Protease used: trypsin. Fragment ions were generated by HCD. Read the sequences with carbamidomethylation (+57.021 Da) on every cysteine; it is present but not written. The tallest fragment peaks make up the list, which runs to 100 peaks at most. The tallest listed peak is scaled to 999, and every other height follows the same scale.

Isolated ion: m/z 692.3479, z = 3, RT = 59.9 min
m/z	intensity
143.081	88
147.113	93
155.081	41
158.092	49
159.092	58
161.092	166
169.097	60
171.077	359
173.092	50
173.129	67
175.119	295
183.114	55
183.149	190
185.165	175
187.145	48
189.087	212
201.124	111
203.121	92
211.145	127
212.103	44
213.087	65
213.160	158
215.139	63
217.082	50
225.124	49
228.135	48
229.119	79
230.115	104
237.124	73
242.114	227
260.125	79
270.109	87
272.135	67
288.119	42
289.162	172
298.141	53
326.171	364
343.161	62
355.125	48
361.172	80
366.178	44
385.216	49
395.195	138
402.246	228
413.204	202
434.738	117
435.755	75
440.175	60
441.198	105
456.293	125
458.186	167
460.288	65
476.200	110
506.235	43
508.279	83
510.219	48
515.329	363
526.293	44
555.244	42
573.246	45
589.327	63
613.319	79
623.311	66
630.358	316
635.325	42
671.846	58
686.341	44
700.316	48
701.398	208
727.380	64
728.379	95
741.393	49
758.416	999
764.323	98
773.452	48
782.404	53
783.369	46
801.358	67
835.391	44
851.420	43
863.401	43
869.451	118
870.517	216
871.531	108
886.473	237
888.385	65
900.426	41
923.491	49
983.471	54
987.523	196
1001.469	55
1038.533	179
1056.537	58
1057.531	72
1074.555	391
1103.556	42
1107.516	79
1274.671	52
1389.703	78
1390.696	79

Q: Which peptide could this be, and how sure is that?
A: STATDPIDSISTQGADILNR
Posterior probability: 99%

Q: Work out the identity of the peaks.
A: 175.119 [y(1)]; 289.162 [y(2)]; 402.246 [y(3)]; 515.329 [y(4)]; 630.358 [y(5)]; 701.398 [y(6)]; 758.416 [y(7)]; 886.473 [y(8)]; 987.523 [y(9)]; 1074.555 [y(10)]; 1274.671 [y(12)]; 1389.703 [y(13)]; 189.087 [b(2)]; 260.125 [b(3)]; 361.172 [b(4)]; 476.200 [b(5)]; 573.246 [b(6)]; 686.341 [b(7)]; 801.358 [b(8)]; 1001.469 [b(10)]; 158.092 [y(1)-17]; 272.135 [y(2)-17]; 385.216 [y(3)-17]; 741.393 [y(7)-17]; 869.451 [y(8)-17]; 434.738 [y(8)-18^2]; 1056.537 [y(10)-18]; 1057.531 [y(10)-17]; 171.077 [b(2)-18]; 242.114 [b(3)-18]; 343.161 [b(4)-18]; 458.186 [b(5)-18]; 555.244 [b(6)-18]; 983.471 [b(10)-18]; 161.092 [a(2)]; 155.081 [int. TA-18]; 173.092 [int. TA]; 173.129 [int. SI-28]; 183.114 [int. SI-18]; 183.149 [int. PI-28]; 201.124 [int. SI]; 211.145 [int. PI]; 212.103 [int. TQ-18]; 213.087 [int. DP]; 217.082 [int. TD]; 228.135 [int. LN]; 229.119 [int. ID]; 230.115 [int. TQ]; 270.109 [int. ATD-18]; 288.119 [int. ATD]; 326.171 [int. DPI]; 413.204 [int. PIDS]; 441.198 [int. DPID]; 613.319 [int. PIDSIS]; 1390.696 [y(13) 13C]

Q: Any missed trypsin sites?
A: None present.